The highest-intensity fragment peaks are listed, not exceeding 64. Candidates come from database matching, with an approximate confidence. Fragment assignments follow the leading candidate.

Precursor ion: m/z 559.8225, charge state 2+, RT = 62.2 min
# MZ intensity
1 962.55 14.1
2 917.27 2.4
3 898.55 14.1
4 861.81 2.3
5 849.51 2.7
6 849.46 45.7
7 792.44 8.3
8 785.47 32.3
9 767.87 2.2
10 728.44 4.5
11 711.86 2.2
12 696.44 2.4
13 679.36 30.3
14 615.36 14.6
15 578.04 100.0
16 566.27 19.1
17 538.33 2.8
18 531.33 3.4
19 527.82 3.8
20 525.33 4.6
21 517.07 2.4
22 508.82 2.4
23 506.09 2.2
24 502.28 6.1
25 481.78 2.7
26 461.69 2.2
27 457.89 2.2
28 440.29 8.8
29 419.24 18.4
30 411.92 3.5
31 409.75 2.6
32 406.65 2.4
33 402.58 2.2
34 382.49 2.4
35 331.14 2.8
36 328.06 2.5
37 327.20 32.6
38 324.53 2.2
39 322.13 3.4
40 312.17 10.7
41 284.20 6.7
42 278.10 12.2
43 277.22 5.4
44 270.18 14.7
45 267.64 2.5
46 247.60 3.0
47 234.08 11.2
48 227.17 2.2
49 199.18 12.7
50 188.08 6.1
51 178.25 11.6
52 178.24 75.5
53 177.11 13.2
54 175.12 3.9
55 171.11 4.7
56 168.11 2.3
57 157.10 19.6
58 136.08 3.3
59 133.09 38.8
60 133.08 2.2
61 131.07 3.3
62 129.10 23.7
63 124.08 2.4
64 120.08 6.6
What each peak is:
* 120.08 = imm. F
* 129.10 = a1
* 157.10 = b1
* 175.12 = y1
* 270.18 = b2
* 284.20 = internal LGL
* 327.20 = b3
* 419.24 = y3
* 440.29 = b4
* 481.78 = y8++
* 502.28 = y4-CH4SO
* 527.82 = prec-CH4SO++
* 566.27 = y4
* 615.36 = y5-CH4SO
* 679.36 = y5
* 728.44 = y6-CH4SO
* 785.47 = y7-CH4SO
* 792.44 = y6
* 849.46 = y7
* 898.55 = y8-CH4SO
* 962.55 = y8
Candidate: [Carbamyl]-LLGLLM[Oxidation]PFR
Match confidence: good, 85%
Competing matches: none close
Error: -1.2 ppm; From protein: [Pyruvate dehydrogenase [acetyl-transferring]]-phosphatase 1, mitochondrial (PDP1, Q9P0J1); Protein positions: 343-351; Species: Homo sapiens; Order taken from the database: P7-F8

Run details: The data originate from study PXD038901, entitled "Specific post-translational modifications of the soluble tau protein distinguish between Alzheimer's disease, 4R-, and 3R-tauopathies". The sample material stems from Homo sapiens. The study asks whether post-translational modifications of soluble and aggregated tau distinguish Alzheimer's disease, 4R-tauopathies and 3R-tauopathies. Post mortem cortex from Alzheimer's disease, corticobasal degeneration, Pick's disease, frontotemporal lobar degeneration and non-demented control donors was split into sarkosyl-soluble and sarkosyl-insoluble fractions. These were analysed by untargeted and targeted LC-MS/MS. The sample: material: post mortem brain cortex. Proteolysis: trypsin. Fragmentation: HCD; instrument: Orbitrap Fusion Lumos.